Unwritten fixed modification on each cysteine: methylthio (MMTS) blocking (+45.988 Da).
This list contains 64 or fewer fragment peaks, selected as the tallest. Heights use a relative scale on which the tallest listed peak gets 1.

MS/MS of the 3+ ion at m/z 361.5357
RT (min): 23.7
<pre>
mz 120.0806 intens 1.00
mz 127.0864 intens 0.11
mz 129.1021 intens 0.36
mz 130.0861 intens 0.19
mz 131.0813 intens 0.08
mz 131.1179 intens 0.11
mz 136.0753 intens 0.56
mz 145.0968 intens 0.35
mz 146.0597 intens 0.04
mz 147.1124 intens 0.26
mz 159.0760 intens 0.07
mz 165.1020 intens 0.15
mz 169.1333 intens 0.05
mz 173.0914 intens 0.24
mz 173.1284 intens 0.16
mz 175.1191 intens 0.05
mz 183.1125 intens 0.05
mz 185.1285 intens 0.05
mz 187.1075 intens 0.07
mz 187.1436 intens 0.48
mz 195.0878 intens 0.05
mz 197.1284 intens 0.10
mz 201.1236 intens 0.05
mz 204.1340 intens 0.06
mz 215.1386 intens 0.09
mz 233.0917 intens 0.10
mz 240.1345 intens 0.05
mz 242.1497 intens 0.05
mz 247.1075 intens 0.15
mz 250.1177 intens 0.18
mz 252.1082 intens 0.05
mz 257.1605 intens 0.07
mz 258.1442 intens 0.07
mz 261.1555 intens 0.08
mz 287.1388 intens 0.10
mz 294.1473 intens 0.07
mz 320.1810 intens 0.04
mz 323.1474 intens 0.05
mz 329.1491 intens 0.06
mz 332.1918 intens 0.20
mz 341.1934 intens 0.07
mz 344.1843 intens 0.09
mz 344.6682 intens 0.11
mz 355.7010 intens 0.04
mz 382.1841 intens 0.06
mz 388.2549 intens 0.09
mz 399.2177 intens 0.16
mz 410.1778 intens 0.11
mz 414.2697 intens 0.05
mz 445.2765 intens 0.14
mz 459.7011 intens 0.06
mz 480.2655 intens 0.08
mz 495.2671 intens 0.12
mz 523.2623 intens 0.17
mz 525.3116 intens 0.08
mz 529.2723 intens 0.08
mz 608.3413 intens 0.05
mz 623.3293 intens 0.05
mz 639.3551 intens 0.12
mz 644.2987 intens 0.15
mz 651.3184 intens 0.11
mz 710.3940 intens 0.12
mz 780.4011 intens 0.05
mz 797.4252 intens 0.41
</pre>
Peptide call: ATLSANHLQK
Confidence in the match: very strong, 99%
Runners-up: -
Molecular formula: C46H79N15O15; Calculated monoisotopic mass: 1081.5880 Da; Precursor error: -2.5 ppm; Bonds covered: 7 of 9; Protein: Dolichyl-diphosphooligosaccharide--protein glycosyltransferase subunit 2 (AXG93_3105s1190, A0A176WLM7); Precursor neutral mass: 1081.585 Da
Peak assignments: [(797.4252, "y7"), (129.1021, "y1-H2O"), (145.0968, "a2"), (147.1124, "y1"), (173.0914, "b2"), (130.0861, "y1-NH3"), (399.2177, "y7 2+"), (639.3551, "y5"), (710.3940, "y6"), (410.1778, "int(SANH)"), (388.2549, "y3"), (525.3116, "y4"), (258.1442, "y2-NH3"), (257.1605, "y2-H2O"), (323.1474, "int(ANH)"), (780.4011, "y7-NH3"), (355.7010, "y6 2+"), (320.1810, "y5 2+")]

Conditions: Sample species: Marchantia polymorpha. Enzyme: trypsin. Tandem mass spectra were obtained on Orbitrap Exploris 480 by means of HCD fragmentation.